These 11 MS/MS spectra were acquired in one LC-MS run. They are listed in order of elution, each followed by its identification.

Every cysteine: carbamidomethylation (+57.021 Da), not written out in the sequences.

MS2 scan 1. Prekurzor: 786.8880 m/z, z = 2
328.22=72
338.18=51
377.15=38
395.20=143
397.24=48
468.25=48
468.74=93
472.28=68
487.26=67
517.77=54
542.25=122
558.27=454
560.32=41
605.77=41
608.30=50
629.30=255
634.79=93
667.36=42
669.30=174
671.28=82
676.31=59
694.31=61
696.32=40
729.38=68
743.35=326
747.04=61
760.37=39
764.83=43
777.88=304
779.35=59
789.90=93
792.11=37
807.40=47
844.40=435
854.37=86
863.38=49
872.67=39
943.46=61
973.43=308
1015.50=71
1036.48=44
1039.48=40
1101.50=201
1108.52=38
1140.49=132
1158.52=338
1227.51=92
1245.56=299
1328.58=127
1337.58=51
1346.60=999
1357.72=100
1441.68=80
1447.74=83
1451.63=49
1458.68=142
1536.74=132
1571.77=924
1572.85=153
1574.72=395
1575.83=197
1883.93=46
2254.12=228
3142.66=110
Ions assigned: {"395.20": "y3", "558.27": "y4", "629.30": "y5", "743.35": "y6", "844.40": "y7", "973.43": "y8", "1101.50": "y9", "1158.52": "y10", "1245.56": "y11", "1346.60": "y12", "328.22": "b3", "472.28": "b5", "729.38": "b7", "1015.50": "b10", "542.25": "y9-H2O(2+)", "1140.49": "y10-H2O", "1328.58": "y12-H2O", "1441.68": "y13-H2O", "397.24": "b4-H2O", "777.88": "p-H2O(2+)"}
Hits:
1) ILTSGQETNAYYGR	99%
Mods: none; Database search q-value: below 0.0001

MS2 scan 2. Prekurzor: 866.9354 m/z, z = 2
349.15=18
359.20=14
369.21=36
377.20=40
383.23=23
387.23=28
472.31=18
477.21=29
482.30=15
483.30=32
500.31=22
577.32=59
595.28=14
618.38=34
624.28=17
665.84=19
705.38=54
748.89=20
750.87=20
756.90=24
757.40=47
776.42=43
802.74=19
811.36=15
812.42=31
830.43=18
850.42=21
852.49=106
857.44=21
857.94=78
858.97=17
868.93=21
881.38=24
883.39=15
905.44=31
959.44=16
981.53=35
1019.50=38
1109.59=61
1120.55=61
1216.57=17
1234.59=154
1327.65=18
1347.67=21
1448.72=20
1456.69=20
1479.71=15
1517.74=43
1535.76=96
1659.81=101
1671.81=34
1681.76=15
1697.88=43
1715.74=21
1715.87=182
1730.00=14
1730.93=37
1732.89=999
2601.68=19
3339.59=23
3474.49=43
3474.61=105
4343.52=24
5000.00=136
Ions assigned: {"618.38": "y6", "852.49": "y8", "981.53": "y9", "1109.59": "y10", "756.90": "y13(2+)", "349.15": "b3", "477.21": "b4", "624.28": "b5", "881.38": "b7", "857.94": "p-H2O(2+)"}
Hits:
1) GYQQFQEPHGTSIIK	90%
Mods: none; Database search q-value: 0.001

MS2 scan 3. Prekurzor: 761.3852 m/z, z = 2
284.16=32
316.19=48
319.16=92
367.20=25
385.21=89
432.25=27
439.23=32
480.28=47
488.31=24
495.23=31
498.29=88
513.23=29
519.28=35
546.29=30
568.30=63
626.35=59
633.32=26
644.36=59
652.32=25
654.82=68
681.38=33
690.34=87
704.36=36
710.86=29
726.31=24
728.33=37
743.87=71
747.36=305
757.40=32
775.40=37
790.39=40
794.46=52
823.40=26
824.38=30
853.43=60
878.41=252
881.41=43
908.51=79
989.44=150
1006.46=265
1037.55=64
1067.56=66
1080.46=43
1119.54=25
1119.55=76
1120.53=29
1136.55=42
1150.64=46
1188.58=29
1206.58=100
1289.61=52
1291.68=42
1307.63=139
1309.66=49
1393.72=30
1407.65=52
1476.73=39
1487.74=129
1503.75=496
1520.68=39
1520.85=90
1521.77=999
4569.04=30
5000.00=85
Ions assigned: {"568.30": "y4", "681.38": "y5", "794.46": "y6", "908.51": "y7", "1037.55": "y8", "519.28": "y8(2+)", "1150.64": "y9", "1393.72": "y11", "728.33": "b6", "823.40": "b7-H2O", "824.38": "b7-NH3"}
Hits:
1) QNELENLIQHQR	90%
Mods: none; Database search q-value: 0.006

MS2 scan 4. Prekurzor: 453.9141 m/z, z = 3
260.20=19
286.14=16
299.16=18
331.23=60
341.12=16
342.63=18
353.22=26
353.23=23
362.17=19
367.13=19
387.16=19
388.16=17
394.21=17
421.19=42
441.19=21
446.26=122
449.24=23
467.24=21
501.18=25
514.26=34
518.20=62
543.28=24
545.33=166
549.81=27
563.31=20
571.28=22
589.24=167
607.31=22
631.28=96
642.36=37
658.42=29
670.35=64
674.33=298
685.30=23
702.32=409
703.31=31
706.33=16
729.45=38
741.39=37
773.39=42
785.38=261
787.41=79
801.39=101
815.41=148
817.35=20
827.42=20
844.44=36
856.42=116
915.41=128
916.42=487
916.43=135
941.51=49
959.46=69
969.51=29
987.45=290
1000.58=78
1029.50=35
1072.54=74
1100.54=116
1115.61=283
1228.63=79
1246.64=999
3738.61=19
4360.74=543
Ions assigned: {"260.20": "y2", "331.23": "y3", "446.26": "y4", "545.33": "y5", "658.42": "y6", "729.45": "y7", "1000.58": "y9", "1115.61": "y10", "1246.64": "y11", "631.28": "b5", "702.32": "b6", "815.41": "b7", "1029.50": "b9", "1100.54": "b10", "607.31": "b11(2+)", "1228.63": "y11-H2O", "685.30": "b6-NH3", "674.33": "a6", "787.41": "a7", "1072.54": "a10", "286.14": "int. VDA", "387.16": "int. DRD", "518.20": "int. MDRD"}
Hits:
1) IMDRDALVDAIK	99%
Mods: none; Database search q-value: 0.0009

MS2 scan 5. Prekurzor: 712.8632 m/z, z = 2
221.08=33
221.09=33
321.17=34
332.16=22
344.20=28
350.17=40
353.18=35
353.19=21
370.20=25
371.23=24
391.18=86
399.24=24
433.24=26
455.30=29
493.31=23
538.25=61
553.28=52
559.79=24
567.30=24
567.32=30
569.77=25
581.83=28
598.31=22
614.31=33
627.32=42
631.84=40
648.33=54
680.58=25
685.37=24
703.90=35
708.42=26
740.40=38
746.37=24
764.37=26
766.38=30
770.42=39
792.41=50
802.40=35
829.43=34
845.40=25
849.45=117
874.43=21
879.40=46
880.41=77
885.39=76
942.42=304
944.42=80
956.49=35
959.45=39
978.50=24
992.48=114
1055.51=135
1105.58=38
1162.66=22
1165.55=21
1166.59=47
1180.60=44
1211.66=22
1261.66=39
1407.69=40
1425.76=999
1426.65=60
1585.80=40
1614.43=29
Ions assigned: {"627.32": "y5", "764.37": "y6", "879.40": "y7", "992.48": "y8", "1105.58": "y9", "553.28": "y9(2+)", "1261.66": "y11", "221.09": "b2", "433.24": "b4", "746.37": "y6-H2O"}
Hits:
1) YGVILDHFGFEK	90%
Mods: none; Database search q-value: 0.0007

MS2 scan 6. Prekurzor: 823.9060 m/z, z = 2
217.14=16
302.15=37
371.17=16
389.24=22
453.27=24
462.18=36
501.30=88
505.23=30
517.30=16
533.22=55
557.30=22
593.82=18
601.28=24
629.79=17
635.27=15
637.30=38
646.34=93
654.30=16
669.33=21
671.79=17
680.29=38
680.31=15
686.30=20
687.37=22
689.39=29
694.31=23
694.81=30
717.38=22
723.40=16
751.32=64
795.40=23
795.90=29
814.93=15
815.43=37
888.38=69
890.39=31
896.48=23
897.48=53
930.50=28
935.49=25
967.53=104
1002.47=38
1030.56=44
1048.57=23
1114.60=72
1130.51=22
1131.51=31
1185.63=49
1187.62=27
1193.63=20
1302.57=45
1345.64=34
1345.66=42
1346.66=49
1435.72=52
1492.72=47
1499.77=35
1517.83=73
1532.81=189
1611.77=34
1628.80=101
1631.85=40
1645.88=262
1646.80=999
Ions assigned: {"389.24": "y3", "517.30": "y4", "646.34": "y5", "896.48": "y7", "967.53": "y8", "1114.60": "y9", "1185.63": "y10", "1345.66": "y11", "1492.72": "y12", "795.40": "y13(2+)", "302.15": "b3", "462.18": "b4", "533.22": "b5", "680.29": "b6", "751.32": "b7", "888.38": "b8", "1130.51": "b10", "629.79": "b11(2+)", "694.31": "b12(2+)", "505.23": "a5", "1646.80": "p", "694.81": "b12(2+) isotope", "1346.66": "y11 isotope"}
Hits:
1) GPFCAFAHIEQELK	99%
Mods: only the fixed ones; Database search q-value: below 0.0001

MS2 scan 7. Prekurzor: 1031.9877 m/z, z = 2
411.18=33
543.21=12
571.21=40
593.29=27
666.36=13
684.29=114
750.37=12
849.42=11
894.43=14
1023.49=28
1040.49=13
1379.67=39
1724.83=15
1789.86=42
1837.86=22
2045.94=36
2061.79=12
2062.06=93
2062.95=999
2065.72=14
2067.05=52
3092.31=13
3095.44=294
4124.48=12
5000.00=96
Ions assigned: {"1040.49": "y8", "1379.67": "y11", "1789.86": "y14", "411.18": "b3", "571.21": "b4", "684.29": "b5", "894.43": "b7", "1023.49": "b8", "2062.95": "p"}
Hits:
1) CIHCIPIEPYDEEFLK	90%
Mods: only the fixed ones; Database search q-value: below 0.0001

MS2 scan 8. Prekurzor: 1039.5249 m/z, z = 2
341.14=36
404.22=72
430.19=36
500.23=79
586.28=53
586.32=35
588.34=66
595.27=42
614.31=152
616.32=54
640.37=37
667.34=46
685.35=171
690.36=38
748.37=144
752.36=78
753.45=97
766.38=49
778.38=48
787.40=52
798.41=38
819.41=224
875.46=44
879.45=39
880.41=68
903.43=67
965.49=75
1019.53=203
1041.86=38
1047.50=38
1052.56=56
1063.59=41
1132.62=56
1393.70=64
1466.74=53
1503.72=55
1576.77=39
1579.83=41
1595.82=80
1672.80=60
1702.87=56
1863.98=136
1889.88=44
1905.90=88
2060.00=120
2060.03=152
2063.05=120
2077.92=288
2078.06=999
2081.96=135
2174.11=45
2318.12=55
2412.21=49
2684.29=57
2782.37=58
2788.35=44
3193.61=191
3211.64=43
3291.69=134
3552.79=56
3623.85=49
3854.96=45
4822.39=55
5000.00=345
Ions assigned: {"404.22": "y4", "588.34": "y6", "748.37": "y7", "819.41": "y8", "1019.53": "y10", "1132.62": "y11", "1393.70": "y13", "430.19": "b5", "614.31": "b7", "685.35": "b8", "1702.87": "y17-NH3", "341.14": "b4-H2O", "667.34": "b8-H2O", "586.32": "a7"}
Hits:
1) DVSGAALATCLSIACAIGATR	90%
Mods: only the fixed ones; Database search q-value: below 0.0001

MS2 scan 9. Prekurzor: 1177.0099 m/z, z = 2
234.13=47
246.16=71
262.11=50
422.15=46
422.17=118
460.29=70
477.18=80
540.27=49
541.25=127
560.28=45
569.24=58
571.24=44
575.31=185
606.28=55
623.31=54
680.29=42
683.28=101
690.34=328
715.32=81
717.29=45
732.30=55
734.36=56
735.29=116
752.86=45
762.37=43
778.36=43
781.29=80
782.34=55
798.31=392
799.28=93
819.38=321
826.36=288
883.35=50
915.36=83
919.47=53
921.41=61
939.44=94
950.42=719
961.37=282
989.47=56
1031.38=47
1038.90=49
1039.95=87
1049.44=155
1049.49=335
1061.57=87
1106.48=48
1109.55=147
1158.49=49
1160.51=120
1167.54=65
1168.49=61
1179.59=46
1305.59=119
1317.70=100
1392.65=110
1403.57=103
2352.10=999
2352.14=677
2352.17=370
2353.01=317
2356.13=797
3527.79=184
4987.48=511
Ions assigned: {"246.16": "y2", "460.29": "y4", "575.31": "y5", "690.34": "y6", "819.38": "y7", "950.42": "y8", "1049.49": "y9", "1305.59": "y11", "1392.65": "y12", "778.36": "y13(2+)", "1039.95": "y17(2+)", "422.17": "b3", "569.24": "b4", "683.28": "b5", "798.31": "b6", "961.37": "b7", "1403.57": "b11", "1160.51": "y10-NH3", "781.29": "b6-NH3", "1031.38": "b8-NH3", "1168.49": "p-NH3(2+)", "2353.01": "p"}
Hits:
1) (-17.03)-QYFFNDYSQQVMEDDTLAR	99%
Mods: cyclisation to pyroglutamate on the N-terminus; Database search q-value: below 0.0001

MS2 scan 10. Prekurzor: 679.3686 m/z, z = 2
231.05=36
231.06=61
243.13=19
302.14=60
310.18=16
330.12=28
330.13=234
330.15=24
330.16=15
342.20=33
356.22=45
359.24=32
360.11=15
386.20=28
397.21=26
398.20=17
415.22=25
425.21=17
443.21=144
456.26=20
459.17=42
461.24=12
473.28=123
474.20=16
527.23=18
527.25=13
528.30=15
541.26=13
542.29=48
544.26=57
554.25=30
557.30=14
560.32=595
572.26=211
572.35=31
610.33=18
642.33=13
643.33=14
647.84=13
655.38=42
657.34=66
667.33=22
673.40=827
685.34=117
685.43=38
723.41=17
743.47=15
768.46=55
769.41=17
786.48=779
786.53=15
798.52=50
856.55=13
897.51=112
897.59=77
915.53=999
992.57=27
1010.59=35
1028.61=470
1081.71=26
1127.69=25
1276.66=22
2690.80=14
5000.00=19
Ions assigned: {"359.24": "y3", "473.28": "y4", "560.32": "y5", "673.40": "y6", "786.48": "y7", "915.53": "y8", "1028.61": "y9", "1127.69": "y10", "231.06": "b2", "330.13": "b3", "443.21": "b4", "572.26": "b5", "685.34": "b6", "456.26": "y4-NH3", "897.51": "y8-H2O", "425.21": "b4-H2O", "554.25": "b5-H2O", "667.33": "b6-H2O", "302.14": "a3", "415.22": "a4", "544.26": "a5", "243.13": "int. IE", "342.20": "int. VIE", "356.22": "int. IEL", "386.20": "int. ISNA"}
Hits:
1) DDVIELISNALR	99%
Mods: none; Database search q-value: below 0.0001

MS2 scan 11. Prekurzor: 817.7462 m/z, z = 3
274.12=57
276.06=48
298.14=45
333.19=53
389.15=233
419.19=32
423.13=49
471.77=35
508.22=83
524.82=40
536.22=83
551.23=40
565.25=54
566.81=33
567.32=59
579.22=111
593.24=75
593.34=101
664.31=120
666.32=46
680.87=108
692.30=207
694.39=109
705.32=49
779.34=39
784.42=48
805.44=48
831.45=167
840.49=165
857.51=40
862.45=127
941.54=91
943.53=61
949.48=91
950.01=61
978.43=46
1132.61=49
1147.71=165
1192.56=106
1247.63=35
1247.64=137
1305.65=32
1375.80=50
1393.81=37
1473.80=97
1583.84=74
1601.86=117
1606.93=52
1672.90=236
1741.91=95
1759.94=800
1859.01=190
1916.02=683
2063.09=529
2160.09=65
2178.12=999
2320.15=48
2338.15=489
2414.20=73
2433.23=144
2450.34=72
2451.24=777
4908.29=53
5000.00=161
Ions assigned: {"333.19": "y3", "593.34": "y5", "694.39": "y6", "831.45": "y7", "1132.61": "y10", "566.81": "y10(2+)", "1247.64": "y11", "680.87": "y12(2+)", "1473.80": "y13", "1601.86": "y14", "1672.90": "y15", "1759.94": "y16", "1859.01": "y17", "1916.02": "y18", "2063.09": "y19", "2178.12": "y20", "2338.15": "y21", "274.12": "b2", "389.15": "b3", "536.22": "b4", "593.24": "b5", "692.30": "b6", "779.34": "b7", "978.43": "b9", "1583.84": "y14-H2O", "1741.91": "y16-H2O", "950.01": "y18-NH3(2+)", "2160.09": "y20-H2O", "2320.15": "y21-H2O", "508.22": "a4", "565.25": "a5", "664.31": "a6", "2451.24": "p", "276.06": "int. CD", "419.19": "int. DFGV", "423.13": "int. CDF"}
Hits:
1) LCDFGVSAQLIDSTLHTFIGTR	99%
Mods: only the fixed ones; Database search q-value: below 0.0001
Probably mixed in: IKLPLESPVAVIGDASGSMEVAIR/3 at m/z 818.12, with y8 862.45, y9 949.48, b11 1147.71, y12 1192.56, y13 1305.65

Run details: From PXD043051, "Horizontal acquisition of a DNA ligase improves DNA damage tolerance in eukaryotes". The biological material was derived from Adineta vaga. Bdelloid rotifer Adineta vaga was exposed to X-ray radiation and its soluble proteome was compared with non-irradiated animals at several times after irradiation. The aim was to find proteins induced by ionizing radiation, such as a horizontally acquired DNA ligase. Recorded for this sample: material: whole animal soluble protein extract. Proteolytic enzyme: trypsin. The experiment used timsTOF Pro as its mass spectrometer.